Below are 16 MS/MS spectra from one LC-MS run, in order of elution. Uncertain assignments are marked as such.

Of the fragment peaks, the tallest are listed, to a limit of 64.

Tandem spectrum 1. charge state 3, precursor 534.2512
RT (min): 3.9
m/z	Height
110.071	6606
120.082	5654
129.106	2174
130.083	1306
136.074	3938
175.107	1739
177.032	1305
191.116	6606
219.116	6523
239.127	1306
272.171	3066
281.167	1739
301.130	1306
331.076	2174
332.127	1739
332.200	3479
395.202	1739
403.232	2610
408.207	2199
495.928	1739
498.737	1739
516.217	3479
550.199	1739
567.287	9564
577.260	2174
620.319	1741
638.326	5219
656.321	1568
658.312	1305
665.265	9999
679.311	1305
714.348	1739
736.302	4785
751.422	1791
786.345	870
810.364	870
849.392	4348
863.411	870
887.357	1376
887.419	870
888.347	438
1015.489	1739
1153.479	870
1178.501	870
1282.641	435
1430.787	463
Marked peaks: y_5 (714.35); y_6++ (408.21); y_8 (1015.49); y_10++ (658.31); b_7 (786.35); b_10 (1153.48); b_10++ (577.26); imm(H) (110.07); imm(Y) (136.07)
Assignment: DGLHYAETHEW(ox)VK 30%; DGLHYAETH(ox)EWVK 5%
Positional isomers that this scan does not fully resolve.

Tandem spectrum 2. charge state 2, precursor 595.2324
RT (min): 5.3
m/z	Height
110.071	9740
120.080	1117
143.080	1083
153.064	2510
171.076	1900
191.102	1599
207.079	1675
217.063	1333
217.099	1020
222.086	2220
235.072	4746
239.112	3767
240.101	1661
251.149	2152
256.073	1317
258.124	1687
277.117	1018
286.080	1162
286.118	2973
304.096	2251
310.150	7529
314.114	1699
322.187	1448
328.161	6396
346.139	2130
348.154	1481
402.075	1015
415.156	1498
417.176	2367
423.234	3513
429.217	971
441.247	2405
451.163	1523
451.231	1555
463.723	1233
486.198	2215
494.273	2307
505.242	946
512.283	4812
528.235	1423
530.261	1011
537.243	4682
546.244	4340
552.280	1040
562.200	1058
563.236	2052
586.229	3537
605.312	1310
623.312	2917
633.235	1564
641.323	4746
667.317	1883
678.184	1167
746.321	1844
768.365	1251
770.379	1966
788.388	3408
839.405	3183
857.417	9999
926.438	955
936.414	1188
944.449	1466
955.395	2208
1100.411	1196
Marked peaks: y_2 (191.10); y_3 (328.16); y_4 (441.25); y_5 (512.28); y_6 (641.32); y_7 (788.39); y_8 (955.40); b_2 (235.07); b_3 (402.08); b_5 (678.18); b_9 (1100.41); y_3-H2O (310.15); y_4-H2O (423.23); y_5-H2O (494.27); y_6-H2O (623.31); y_7-H2O (770.38); y_8-H3PO4 (857.42); y_8-H3PO4++ (429.22); y_9-H3PO4 (944.45); b_2-CH4SO (171.08); b_2-H2O (217.06); b_3-H3PO4 (304.10); b_4-H3PO4 (451.16); a_2 (207.08); precursor-H3PO4++ (546.24); precursor-CH4SO++ (563.24); precursor-H2O++ (586.23); internal-HT (239.11); internal-LH (251.15); internal-FE (277.12); internal-ALH (322.19); internal-FEA (348.15); internal-EALH (451.23); imm(H) (110.07); imm(F) (120.08)
Assignment: M(ox)SS(ph)FEALHTA 99%
Theoretical neutral mass: 1188.4522 Da
Mass error: -1.7 ppm
Explained intensity: 68%
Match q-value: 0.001
Order not fixed by the main ion series: M1-S2

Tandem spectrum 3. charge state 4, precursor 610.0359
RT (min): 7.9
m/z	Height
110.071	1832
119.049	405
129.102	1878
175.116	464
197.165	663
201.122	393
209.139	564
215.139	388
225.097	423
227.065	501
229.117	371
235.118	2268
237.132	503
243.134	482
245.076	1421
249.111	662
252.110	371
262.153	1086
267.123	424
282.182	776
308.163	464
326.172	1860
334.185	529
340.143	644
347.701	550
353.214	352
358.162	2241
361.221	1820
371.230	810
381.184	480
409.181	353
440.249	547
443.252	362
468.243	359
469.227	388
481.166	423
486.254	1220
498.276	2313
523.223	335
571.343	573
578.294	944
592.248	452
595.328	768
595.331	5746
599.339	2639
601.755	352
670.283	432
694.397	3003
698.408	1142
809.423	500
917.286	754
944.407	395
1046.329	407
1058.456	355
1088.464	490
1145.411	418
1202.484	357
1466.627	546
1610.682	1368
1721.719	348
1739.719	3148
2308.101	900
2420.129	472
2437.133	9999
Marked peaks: y_1 (175.12); y_2 (262.15); y_3 (361.22); y_4 (498.28); y_5 (595.33); y_6 (694.40); y_6++ (347.70); y_7 (809.42); y_13 (1739.72); b_3 (371.23); b_4 (486.25); b_5 (599.34); b_6 (698.41); y_5-NH3 (578.29); y_13-H2O (1721.72); b_3-H2O (353.21); b_4-H2O (468.24); b_4-NH3 (469.23); b_4-NH3++ (235.12); b_12-H2O (1610.68); a_5 (571.34); precursor (2437.13); internal-DI-CO (201.12); internal-HV-CO (209.14); internal-LE-CO (215.14); internal-SH (225.10); internal-ED-H2O (227.07); internal-DI (229.12); internal-HV (237.13); internal-LE (243.13); internal-ED (245.08); internal-HN (252.11); internal-VPH (334.19); internal-LED (358.16); internal-PSSH (409.18); internal-PSSHN (523.22); imm(H) (110.07)
Assignment: KLEDIVPSSHNC(gsh)DVPHVSR 85%
Theoretical neutral mass: 2436.1162 Da
Mass error: -0.7 ppm
Explained intensity: 76%
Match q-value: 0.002
Order not fixed by the main ion series: K1-E3, P7-C12

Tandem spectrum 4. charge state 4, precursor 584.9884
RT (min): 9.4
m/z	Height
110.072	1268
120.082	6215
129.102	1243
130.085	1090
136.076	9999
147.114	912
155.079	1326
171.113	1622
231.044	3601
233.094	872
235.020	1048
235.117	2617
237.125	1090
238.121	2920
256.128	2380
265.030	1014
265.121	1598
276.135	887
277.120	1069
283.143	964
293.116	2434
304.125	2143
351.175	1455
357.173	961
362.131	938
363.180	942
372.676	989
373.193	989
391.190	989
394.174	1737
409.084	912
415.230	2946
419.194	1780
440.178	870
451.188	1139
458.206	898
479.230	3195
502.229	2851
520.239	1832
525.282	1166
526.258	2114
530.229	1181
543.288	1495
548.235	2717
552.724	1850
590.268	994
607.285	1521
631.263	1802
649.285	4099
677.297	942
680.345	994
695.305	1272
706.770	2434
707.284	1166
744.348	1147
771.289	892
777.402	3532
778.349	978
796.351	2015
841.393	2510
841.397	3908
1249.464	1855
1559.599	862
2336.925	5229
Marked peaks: y_1 (147.11); y_3 (351.18); y_5 (479.23); y_6 (607.29); y_7 (744.35); y_7++ (372.68); y_8 (841.40); y_11++ (771.29); b_3 (256.13); b_4 (357.17); b_5 (520.24); b_6 (649.29); b_7 (796.35); y_1-H2O (129.10); y_1-NH3 (130.09); y_2-NH3 (277.12); y_5-CH4SO (415.23); y_6-CH4SO (543.29); y_6-NH3 (590.27); y_7-CH4SO (680.35); y_8-CH4SO (777.40); b_3-H2O (238.12); b_5-H2O (502.23); b_6-H2O (631.26); b_7-H2O (778.35); a_2 (171.11); precursor (2336.93); internal-PH (235.12); internal-TY-CO (237.13); internal-TY (265.12); internal-PHQ (363.18); internal-PGTY (419.19); internal-YEF (440.18); internal-PGTYE (548.24); internal-PGTYEF (695.31); imm(H) (110.07); imm(F) (120.08); imm(Y) (136.08)
Assignment: TPGTYEFYC(gsh)EPHQGAGM(ox)K 85%
Theoretical neutral mass: 2335.9184 Da
Mass error: +2.6 ppm
Explained intensity: 69%
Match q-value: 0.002
Order not fixed by the main ion series: T1-G3, Y8-E10, G14-A15, G16-M17

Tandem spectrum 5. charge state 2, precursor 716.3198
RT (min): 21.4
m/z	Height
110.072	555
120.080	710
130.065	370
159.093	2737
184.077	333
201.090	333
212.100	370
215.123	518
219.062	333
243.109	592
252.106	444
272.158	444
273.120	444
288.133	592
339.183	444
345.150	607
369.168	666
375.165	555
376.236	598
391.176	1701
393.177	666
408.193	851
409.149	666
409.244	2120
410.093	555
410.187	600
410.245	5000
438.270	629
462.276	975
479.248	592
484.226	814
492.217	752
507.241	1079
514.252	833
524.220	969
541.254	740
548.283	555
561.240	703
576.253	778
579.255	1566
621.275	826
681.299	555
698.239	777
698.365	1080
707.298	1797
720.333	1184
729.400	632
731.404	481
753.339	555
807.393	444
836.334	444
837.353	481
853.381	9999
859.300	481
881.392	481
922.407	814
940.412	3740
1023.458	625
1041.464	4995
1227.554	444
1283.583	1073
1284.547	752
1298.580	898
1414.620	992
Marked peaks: y_8 (853.38); y_9 (940.41); y_10 (1041.46); y_11 (1227.55); y_12 (1284.55); b_3 (391.18); b_4 (492.22); b_5 (579.26); b_12 (1298.58); y_5-NH3 (524.22); y_9-H2O (922.41); y_10-H2O (1023.46); b_5-H2O (561.24); internal-PN (212.10); internal-NTG (273.12); internal-WT (288.13); internal-WTS (375.17); internal-PNTGHN (621.28); imm(H) (110.07); imm(F) (120.08); imm(W) (159.09)
Assignment: FGWTSPNTGHNVD 99%
Theoretical neutral mass: 1430.6215 Da
Mass error: +2.5 ppm
Explained intensity: 50%
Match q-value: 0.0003
Order not fixed by the main ion series: P6-V12

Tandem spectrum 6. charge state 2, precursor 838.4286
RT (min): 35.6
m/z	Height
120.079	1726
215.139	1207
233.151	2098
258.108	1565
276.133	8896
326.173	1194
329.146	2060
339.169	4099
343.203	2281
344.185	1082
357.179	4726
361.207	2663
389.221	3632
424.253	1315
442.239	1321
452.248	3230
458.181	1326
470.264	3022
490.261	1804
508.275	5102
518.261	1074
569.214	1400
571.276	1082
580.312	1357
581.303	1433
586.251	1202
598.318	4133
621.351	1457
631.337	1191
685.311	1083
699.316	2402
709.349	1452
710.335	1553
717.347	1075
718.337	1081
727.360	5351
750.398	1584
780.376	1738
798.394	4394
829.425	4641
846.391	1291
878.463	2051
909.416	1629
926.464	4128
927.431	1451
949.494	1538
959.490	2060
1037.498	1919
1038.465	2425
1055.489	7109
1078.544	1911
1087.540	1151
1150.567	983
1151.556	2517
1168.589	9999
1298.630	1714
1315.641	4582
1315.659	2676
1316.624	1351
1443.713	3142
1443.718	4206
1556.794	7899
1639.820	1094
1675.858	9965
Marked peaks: y_2 (233.15); y_3 (361.21); y_4 (508.28); y_5 (621.35); y_6 (750.40); y_7 (878.46); y_8 (949.49); y_9 (1078.54); b_3 (357.18); b_4 (470.26); b_5 (598.32); b_6 (727.36); b_7 (798.39); b_8 (926.46); b_9 (1055.49); b_10 (1168.59); b_11 (1315.66); b_12 (1443.71); b_13 (1556.79); y_3-H2O (343.20); y_3-NH3 (344.19); y_4-H2O (490.26); b_3-H2O (339.17); b_4-H2O (452.25); b_5-H2O (580.31); b_5-NH3 (581.30); b_6-H2O (709.35); b_6-NH3 (710.34); b_7-H2O (780.38); b_8-NH3 (909.42); b_9-H2O (1037.50); b_9-NH3 (1038.47); b_10-H2O (1150.57); b_10-NH3 (1151.56); b_11-NH3 (1298.63); a_2 (215.14); precursor-H2O++ (829.43); precursor (1675.86); internal-QE (258.11); internal-FQ (276.13); internal-QEA (329.15); internal-IFQ (389.22); internal-QEIF (518.26); imm(F) (120.08)
Assignment: EINLQEAQEIFQLT 99%
Theoretical neutral mass: 1674.8465 Da
Mass error: -2.3 ppm
Explained intensity: 81%
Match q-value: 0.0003
Order not fixed by the main ion series: E1-N3

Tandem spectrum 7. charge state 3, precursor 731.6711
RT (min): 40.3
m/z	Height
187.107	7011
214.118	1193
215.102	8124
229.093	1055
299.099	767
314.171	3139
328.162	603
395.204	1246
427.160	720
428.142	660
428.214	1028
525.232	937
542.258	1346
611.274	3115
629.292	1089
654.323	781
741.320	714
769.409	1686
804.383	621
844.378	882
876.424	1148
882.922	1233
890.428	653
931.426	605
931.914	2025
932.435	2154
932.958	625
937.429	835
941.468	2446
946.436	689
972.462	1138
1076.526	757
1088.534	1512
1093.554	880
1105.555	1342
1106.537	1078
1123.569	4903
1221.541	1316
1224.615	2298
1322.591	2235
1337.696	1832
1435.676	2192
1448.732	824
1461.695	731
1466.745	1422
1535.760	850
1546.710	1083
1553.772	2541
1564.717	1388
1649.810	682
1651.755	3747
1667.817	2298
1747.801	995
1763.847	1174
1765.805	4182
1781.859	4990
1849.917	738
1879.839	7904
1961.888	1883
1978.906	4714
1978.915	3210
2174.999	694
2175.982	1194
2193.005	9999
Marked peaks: b_4 (229.09); precursor (2193.01)
Assignment: GGGGGGGAEDGALTKQQLEDTM(ox)K 25%

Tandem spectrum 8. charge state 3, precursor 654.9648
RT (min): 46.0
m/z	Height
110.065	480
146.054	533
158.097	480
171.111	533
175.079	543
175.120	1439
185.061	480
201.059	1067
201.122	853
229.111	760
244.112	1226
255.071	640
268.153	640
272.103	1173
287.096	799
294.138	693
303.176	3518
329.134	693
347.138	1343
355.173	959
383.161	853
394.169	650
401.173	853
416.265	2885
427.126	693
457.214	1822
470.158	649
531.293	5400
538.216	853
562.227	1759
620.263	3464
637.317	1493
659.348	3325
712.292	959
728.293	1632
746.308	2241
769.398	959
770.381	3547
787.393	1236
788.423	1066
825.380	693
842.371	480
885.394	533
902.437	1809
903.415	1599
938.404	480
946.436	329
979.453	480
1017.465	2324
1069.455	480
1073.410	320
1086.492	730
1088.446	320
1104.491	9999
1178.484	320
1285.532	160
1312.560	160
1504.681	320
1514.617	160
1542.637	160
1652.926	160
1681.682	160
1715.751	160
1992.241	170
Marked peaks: y_1 (175.12); y_2 (303.18); y_3 (416.27); y_4 (531.29); y_5 (659.35); y_6 (787.39); y_7 (902.44); y_8 (1017.47); y_9 (1104.49); b_3 (347.14); b_7 (746.31); b_9 (946.44); y_6-H2O (769.40); y_6-NH3 (770.38); y_7-NH3 (885.39); y_9-H2O (1086.49); b_2-H2O (272.10); b_7-H2O (728.29); b_8-NH3 (842.37); internal-IS (201.12)
Assignment: W(diox)AGLGNDISDDQQDIQR 85%
Theoretical neutral mass: 1961.8715 Da
Mass error: +0.5 ppm
Explained intensity: 59%
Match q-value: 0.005
Order not fixed by the main ion series: W1-G3, L4-D7

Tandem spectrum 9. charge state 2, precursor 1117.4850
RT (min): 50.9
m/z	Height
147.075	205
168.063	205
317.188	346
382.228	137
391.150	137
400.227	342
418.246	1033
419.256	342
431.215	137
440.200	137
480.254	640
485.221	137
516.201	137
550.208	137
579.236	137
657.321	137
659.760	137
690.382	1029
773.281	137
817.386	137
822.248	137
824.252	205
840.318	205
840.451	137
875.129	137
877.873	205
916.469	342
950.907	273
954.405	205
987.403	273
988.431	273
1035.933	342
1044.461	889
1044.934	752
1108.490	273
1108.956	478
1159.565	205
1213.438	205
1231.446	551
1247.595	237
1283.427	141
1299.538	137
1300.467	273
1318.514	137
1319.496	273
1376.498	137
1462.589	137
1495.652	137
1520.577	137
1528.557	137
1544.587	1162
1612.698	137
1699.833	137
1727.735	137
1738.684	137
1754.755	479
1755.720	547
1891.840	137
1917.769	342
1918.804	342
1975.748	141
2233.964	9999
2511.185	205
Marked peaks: y_1 (147.08); y_3 (317.19); y_4 (480.25); y_6 (690.38); y_8 (916.47); y_11 (1247.60); b_8 (840.32); b_9 (987.40); b_11 (1231.45); b_12 (1318.51); b_12++ (659.76); b_14 (1544.59); b_16 (1754.76); b_16++ (877.87); b_17 (1917.77); b_19++ (1044.46); b_5-H2O (550.21); b_11-H2O (1213.44); b_12-H2O (1300.47); b_17-NH3++ (950.91); b_19-NH3++ (1035.93); precursor-H2O++ (1108.49); precursor-NH3++ (1108.96)
Assignment: NDNSHGTNFEDSPEPIYGIQ 90%
Theoretical neutral mass: 2232.9560 Da
Mass error: -0.2 ppm
Explained intensity: 33%
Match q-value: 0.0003
Order not fixed by the main ion series: N1-N8, E10-D11, P13-E14, P15-I16, G18-I19

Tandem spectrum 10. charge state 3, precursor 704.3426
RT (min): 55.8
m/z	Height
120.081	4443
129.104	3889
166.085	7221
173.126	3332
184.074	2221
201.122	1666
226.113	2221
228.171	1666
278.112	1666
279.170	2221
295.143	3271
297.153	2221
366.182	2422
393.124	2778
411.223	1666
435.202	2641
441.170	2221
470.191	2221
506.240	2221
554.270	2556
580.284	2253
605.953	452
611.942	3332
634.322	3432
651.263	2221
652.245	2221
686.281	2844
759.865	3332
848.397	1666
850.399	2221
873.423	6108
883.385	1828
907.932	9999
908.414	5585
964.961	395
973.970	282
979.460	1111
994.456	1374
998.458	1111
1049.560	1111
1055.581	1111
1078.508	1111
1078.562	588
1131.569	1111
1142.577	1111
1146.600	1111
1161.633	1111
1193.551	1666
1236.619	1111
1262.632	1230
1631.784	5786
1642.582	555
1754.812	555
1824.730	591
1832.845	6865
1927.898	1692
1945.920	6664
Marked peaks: y_1 (166.09); y_2 (279.17); y_11 (1262.63); b_2 (228.17); b_10 (1078.51); b_14++ (759.87); b_15 (1631.78); b_16++ (873.42); b_17 (1832.85); b_18 (1945.92); b_17-H2O++ (907.93); b_17-NH3++ (908.41); b_18-H2O (1927.90); b_18-NH3++ (964.96); internal-SL (201.12); internal-PQA (297.15); internal-PDNN (441.17); imm(F) (120.08)
Assignment: VKS(ph)PQASATKPDNNLNSLF 75%; VKSPQAS(ph)ATKPDNNLNSLF 10%
Positional isomers that this scan does not fully resolve.

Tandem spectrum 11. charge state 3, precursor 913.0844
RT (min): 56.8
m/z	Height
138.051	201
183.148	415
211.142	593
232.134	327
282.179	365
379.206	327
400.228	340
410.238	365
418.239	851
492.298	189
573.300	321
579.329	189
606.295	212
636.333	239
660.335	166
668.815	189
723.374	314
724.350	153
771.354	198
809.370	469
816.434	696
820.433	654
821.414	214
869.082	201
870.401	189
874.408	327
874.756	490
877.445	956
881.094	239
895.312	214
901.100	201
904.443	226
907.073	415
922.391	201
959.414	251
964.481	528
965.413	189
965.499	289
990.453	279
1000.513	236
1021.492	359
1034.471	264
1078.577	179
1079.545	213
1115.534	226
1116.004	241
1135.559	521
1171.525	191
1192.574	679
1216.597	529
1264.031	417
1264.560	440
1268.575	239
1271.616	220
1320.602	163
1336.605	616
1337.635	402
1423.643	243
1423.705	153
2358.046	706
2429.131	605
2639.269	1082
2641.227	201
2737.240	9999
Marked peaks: y_3 (379.21); y_4 (492.30); y_5 (579.33); y_7 (723.37); y_8 (820.43); y_9 (877.45); y_10 (964.48); y_11 (1021.49); y_13 (1135.56); y_14 (1192.57); y_16 (1336.61); y_16++ (668.82); y_17 (1423.64); y_26++ (1264.03); y_27++ (1320.60); b_2 (211.14); b_3 (282.18); b_4 (410.24); b_5 (573.30); b_6 (660.34); b_7 (816.43); b_9 (1000.51); b_20++ (959.41); y_22-H3PO4++ (990.45); y_24-H3PO4++ (1115.53); y_25-H3PO4 (2358.05); y_26-H3PO4 (2429.13); y_27-H3PO4++ (1271.62); b_11-H3PO4 (1216.60); b_14-H3PO4++ (724.35); b_19-NH3++ (922.39); b_25-NH3++ (1171.53); a_2 (183.15); precursor-H2O+++ (907.07); precursor (2737.24)
Assignment: PLAQYSRPSS(ph)FSGSGGGGSGPSGSLFGR 85%; PLAQYSRPS(ph)SFSGSGGGGSGPSGSLFGR 5%
Positional isomers that this scan does not fully resolve.
Theoretical neutral mass: 2736.2293 Da
Mass error: +0.7 ppm
Explained intensity: 72%
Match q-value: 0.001
Order not fixed by the main ion series: P8-S9, S10-F11, G13-S14, S22-G23, F26-R28

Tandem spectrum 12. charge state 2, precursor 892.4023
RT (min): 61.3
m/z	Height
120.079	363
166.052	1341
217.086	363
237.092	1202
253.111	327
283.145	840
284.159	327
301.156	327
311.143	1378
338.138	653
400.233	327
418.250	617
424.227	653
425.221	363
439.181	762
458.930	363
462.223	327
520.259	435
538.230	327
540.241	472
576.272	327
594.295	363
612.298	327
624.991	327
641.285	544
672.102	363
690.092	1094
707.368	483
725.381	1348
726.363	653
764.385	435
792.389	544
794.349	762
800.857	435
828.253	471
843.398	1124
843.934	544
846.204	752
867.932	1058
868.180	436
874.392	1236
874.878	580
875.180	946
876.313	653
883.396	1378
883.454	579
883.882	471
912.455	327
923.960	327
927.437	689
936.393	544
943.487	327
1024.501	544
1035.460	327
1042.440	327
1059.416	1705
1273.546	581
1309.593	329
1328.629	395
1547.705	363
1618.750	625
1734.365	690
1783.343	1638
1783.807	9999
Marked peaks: y_1 (166.05); y_2 (237.09); y_3 (338.14); y_4 (439.18); y_5 (540.24); y_6 (641.29); y_10 (1059.42); y_12 (1273.55); b_2 (311.14); b_3 (424.23); b_5 (612.30); b_6 (725.38); b_8 (927.44); b_14 (1547.71); b_15 (1618.75); b_5-H2O (594.30); b_6-H2O (707.37); a_2 (283.15); precursor-H2O++ (883.40); precursor-NH3++ (883.88); imm(F) (120.08)
Assignment: FYLSTISDTDTTTTAM(ox) 99%
Theoretical neutral mass: 1782.7870 Da
Mass error: +1.7 ppm
Explained intensity: 33%
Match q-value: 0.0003
Order not fixed by the main ion series: F1-Y2, S7-D8, T9-D10

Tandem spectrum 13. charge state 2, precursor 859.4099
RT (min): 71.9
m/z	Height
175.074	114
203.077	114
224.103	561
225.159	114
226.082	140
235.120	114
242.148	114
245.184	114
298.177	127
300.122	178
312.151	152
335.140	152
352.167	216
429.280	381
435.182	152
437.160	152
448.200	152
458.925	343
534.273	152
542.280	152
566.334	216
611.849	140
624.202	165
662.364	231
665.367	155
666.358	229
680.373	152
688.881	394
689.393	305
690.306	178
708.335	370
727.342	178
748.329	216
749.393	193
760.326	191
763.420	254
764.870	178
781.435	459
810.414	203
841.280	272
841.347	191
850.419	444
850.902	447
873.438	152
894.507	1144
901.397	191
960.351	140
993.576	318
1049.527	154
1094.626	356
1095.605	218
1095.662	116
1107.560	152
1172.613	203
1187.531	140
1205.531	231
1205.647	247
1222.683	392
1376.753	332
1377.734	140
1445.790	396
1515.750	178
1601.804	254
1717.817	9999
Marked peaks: y_2 (245.18); y_5 (566.33); y_6 (680.37); y_7 (781.44); y_8 (894.51); y_9 (993.58); y_10 (1094.63); y_11 (1222.68); y_11++ (611.85); y_13 (1376.75); y_13++ (688.88); b_2 (175.07); b_6 (624.20); y_6-H2O (662.36); y_7-H2O (763.42); y_11-NH3 (1205.65); y_14-H3PO4 (1445.79); precursor-H3PO4++ (810.41); precursor-H2O++ (850.42); precursor-NH3++ (850.90); precursor (1717.82); internal-PSL (298.18)
Assignment: SSS(ph)PGQTVLTNHPSLL 90%; SS(ph)SPGQTVLTNHPSLL 5%
Positional isomers that this scan does not fully resolve.
Theoretical neutral mass: 1716.8084 Da
Mass error: -1.8 ppm
Explained intensity: 67%
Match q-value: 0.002
Order not fixed by the main ion series: P4-G5, H12-S14

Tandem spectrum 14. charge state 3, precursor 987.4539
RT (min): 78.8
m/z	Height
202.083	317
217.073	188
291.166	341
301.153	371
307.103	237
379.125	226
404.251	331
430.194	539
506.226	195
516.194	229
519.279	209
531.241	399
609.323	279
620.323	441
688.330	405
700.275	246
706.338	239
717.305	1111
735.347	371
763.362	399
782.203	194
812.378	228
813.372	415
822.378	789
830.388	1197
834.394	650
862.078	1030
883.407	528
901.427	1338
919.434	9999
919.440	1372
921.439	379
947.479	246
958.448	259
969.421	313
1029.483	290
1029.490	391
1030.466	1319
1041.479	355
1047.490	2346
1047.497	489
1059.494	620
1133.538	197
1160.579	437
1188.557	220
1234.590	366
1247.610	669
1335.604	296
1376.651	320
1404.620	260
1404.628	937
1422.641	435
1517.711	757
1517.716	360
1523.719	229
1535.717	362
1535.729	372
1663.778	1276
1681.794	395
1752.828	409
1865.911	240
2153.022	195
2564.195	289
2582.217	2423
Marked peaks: y_15++ (812.38); y_19++ (1029.48); b_2 (202.08); b_3 (301.15); b_4 (430.19); b_5 (531.24); b_7 (717.31); b_8 (830.39); b_9 (901.43); b_10 (958.45); b_11 (1059.49); b_13 (1335.60); b_14 (1422.64); b_15 (1535.72); b_16 (1663.78); b_7-NH3 (700.28); b_11-H2O (1041.48); b_12-H2O (1188.56); b_14-H2O (1404.63); b_15-H2O (1517.71); internal-PSDTD (516.19)
Assignment: SNVETGEIAGTFESIQPSDTDLGS(ph)KAPK via the M+2 peak 40%; SNVETGEIAGTFESIQPS(ph)DTDLGSKAPK via the M+2 peak 20%; SNVETGEIAGTFESIQ(deam)PS(ph)DTDLGSKAPK via the M+1 peak 20%; SNVETGEIAGTFESIQPSDT(ph)DLGSKAPK via the M+2 peak 10%

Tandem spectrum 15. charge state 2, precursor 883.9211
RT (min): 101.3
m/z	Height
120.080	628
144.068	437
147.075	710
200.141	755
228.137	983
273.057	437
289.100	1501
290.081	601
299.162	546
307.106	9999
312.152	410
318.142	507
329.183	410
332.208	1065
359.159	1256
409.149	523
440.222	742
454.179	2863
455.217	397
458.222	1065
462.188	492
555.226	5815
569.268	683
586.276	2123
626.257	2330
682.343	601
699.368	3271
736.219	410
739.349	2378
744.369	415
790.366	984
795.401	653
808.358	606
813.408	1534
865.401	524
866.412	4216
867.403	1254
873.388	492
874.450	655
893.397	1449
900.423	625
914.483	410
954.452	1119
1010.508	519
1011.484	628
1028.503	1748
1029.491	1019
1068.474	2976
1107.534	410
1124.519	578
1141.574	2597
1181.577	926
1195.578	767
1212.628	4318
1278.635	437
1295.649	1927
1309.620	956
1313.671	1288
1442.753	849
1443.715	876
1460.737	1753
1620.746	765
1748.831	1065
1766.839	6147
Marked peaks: y_1 (147.08); y_2 (307.11); y_3 (454.18); y_4 (555.23); y_5 (626.26); y_6 (739.35); y_7 (867.40); y_8 (954.45); y_9 (1068.47); y_10 (1181.58); y_11 (1309.62); b_2 (228.14); b_3 (329.18); b_4 (458.22); b_5 (586.28); b_6 (699.37); b_7 (813.41); b_9 (1028.50); b_10 (1141.57); b_11 (1212.63); b_12 (1313.67); b_13 (1460.74); b_14 (1620.75); y_2-NH3 (290.08); b_3-NH3 (312.15); b_4-H2O (440.22); b_5-NH3 (569.27); b_6-NH3 (682.34); b_7-H2O (795.40); b_9-H2O (1010.51); b_9-NH3 (1011.48); b_11-NH3 (1195.58); b_12-H2O (1295.65); b_13-H2O (1442.75); b_13-NH3 (1443.72); a_2 (200.14); precursor (1766.84); internal-TEQ (359.16); imm(F) (120.08)
Assignment: NITEQINSQLATFC(cam)Q 99%
Theoretical neutral mass: 1765.8305 Da
Mass error: -1.6 ppm
Explained intensity: 78%
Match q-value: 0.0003
Order not fixed by the main ion series: N1-I2

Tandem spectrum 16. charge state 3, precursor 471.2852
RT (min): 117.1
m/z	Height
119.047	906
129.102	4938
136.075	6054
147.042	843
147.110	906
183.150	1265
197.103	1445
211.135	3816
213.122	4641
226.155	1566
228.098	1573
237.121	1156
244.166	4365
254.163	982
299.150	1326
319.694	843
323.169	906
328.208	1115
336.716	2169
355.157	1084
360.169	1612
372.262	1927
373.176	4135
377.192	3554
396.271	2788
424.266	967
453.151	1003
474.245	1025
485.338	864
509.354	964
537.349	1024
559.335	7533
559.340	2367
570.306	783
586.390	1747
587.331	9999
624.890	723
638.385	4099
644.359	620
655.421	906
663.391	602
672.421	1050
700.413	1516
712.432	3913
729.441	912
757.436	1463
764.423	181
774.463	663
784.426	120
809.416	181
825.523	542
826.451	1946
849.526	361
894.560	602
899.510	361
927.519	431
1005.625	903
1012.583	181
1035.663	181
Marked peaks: -
Assignment: unidentified

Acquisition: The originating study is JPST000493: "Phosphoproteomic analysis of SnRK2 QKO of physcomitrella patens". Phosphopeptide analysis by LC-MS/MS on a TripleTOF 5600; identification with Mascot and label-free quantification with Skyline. The sample: organism: Physcomitrella patens. The protease here was trypsin. The instrument in this experiment was TripleTOF 5600.